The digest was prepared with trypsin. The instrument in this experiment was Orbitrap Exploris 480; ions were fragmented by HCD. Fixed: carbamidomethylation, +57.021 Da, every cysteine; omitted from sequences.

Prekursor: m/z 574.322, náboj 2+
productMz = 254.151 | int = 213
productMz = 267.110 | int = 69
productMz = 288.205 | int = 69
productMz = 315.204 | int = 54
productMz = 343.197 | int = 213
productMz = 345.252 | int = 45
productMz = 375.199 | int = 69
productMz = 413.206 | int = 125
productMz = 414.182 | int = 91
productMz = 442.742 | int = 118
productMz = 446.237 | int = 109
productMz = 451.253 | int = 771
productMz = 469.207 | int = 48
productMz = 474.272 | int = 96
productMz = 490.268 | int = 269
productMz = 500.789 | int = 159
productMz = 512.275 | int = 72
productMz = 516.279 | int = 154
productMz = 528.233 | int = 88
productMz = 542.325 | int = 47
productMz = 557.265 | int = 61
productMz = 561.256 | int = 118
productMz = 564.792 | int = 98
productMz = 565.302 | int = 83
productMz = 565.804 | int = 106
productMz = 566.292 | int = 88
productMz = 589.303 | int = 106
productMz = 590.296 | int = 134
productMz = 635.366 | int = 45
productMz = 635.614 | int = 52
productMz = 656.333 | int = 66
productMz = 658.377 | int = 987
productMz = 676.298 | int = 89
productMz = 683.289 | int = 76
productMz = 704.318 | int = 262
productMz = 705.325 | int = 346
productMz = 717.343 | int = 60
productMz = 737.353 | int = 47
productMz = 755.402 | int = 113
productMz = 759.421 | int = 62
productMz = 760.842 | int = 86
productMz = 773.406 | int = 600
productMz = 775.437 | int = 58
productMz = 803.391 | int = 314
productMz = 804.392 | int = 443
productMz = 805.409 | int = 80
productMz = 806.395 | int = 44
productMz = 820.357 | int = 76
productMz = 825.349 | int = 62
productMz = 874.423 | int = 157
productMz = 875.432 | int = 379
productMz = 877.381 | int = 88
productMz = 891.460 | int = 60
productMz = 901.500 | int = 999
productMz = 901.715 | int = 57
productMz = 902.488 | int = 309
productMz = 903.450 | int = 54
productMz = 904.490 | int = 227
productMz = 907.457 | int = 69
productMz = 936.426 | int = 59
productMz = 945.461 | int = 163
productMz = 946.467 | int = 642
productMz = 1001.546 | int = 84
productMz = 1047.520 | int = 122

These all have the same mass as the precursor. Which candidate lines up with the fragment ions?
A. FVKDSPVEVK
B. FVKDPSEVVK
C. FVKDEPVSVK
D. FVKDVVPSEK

Choice B, FVKDPSEVVK.

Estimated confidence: secure, 99%
Fragment assignments:
| m/z | ion |
|---|---|
| 345.252 | y3 |
| 658.377 | y6 |
| 773.406 | y7 |
| 901.500 | y8 |
| 451.253 | y8²⁺ |
| 500.789 | y9²⁺ |
| 490.268 | b4 |
| 803.391 | b7 |
| 1001.546 | b9 |
| 755.402 | y7-H2O |
| 442.742 | y8-NH3²⁺ |
| 656.333 | b6-H2O |
| 565.804 | precursor-NH3²⁺ |
| 413.206 | internal-PSEV |
| 512.275 | internal-PSEVV |
Probable co-eluting peptide: VTAAVDDVEAR/2 at m/z 573.29, with b4 343.197, y3 375.199, y4 474.272, y6 704.318, y8 874.423, y9 945.461